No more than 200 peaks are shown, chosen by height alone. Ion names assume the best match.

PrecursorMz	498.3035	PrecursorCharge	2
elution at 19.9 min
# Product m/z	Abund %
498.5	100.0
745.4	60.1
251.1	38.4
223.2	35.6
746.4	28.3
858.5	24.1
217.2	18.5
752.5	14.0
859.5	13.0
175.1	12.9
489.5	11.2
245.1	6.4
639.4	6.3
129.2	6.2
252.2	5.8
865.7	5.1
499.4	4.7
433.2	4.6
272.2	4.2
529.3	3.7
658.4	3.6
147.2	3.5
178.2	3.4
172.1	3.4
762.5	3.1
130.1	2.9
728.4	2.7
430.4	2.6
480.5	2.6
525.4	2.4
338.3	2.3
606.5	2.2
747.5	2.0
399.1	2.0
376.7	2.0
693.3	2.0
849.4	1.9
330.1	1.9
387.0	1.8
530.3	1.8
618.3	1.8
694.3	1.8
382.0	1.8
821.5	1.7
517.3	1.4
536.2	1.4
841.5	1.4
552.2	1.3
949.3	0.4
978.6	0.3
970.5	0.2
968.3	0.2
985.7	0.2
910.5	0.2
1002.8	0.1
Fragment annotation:
y1	175.1
y4	529.3
y5	658.4
y6	745.4
y7	858.5
b2	251.1
b6	693.3
b7	821.5
y6-NH3	728.4
y7-NH3	841.5
a2	223.2
precursor-H2O++	489.5
y6 isotope	746.4
y7 isotope	859.5
Assignment: HLSELLKR
Confidence: 99%
Lower-ranked matches: none close
PTMs: none
Chemical formula: C44H78N14O12
Mass error: +0.1 ppm
Explained intensity: 51%
Cleavages seen: 6 of 7
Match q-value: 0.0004
Protein: Origin recognition complex subunit 4 (ORC4, O43929)
Protein positions: 46-53
Organism: Homo sapiens
Stretches of unproven order: none

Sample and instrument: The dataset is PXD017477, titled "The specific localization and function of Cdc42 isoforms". The sample comes from Homo sapiens. The sample: strain: HEK; material: cell lysate; extract: GFP-Trap immunoprecipitation, on-bead trypsin/LysC digest; time: 2 days after transfection. The peptides come from proteins digested with trypsin. Data were collected with HCD fragmentation on Orbitrap Fusion. Fragment tolerance: 0.5 m/z.